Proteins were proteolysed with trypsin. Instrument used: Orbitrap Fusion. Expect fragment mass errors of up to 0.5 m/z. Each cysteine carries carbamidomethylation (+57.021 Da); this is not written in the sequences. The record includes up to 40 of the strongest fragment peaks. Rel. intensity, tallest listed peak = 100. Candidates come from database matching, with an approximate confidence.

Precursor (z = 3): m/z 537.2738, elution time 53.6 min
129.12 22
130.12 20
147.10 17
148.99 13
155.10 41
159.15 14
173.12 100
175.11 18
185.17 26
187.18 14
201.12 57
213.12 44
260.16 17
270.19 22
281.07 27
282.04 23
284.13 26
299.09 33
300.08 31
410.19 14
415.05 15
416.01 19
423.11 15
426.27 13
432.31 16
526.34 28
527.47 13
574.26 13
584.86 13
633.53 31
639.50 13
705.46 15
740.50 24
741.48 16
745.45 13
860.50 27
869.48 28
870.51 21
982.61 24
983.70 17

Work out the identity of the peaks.
147.10 (y1 +K), 526.34 (y4 +HEL), 639.50 (y5 +L), 740.50 (y6 +T), 869.48 (y7 +E), 982.61 (y8 +L), 584.86 (y10^2 +DA), 633.53 (y11^2 +P), 705.46 (y13^2 +SG), 201.12 (b2 +AE), 129.12 (y1-18), 426.27 (y7-18^2), 270.19 (b3-18), 173.12 (a2), 260.16 (y2 or a3), 983.70 (y8 iso1)

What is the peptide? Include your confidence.
AESGPDALETLHELK
Certainty: 0.99

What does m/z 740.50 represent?
mz=740.50; ion=y6; description=the last 6 residues (TLHELK), charge 1+

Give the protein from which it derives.
Response regulator receiver modulated FAD-dependent pyridine nucleotide-disulfide oxidoreductase (MSMEI_1480, I7FGH9), residues 43 to 57; the same sequence is also encoded elsewhere (other genes: 1).